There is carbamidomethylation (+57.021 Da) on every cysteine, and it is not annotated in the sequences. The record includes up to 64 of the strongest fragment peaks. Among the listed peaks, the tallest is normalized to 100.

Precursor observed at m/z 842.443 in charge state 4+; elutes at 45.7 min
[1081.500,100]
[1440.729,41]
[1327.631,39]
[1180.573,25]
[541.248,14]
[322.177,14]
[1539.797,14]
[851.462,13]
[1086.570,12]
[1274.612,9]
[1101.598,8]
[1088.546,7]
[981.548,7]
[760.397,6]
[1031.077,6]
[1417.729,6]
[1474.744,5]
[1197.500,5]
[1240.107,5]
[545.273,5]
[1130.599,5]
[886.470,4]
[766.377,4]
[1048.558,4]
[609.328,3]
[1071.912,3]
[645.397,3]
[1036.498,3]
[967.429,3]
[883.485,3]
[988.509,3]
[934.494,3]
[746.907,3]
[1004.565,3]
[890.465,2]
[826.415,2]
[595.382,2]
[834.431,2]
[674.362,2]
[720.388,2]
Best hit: GPAPLSLALAHADIDEAGKVLFVPW[Dioxidation]VETDFR
Estimated confidence: possible
Labelled peaks: y8^2+ 541.248; PLSLAL internal 595.382; y6 766.377; y13^2+ 834.431; y7-NH3 967.429; y8 1081.500; y9 1180.573; y10 1327.631; y11 1440.729; y12 1539.797

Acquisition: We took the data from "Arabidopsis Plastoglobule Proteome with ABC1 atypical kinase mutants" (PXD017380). Sample origin: Arabidopsis thaliana. Conditions of this sample: strain: Col-0; time: 2.5 weeks growth; medium: soil, 16 hour photoperiod. The protein sample was treated with trypsin for digestion. Which instrument? Q Exactive.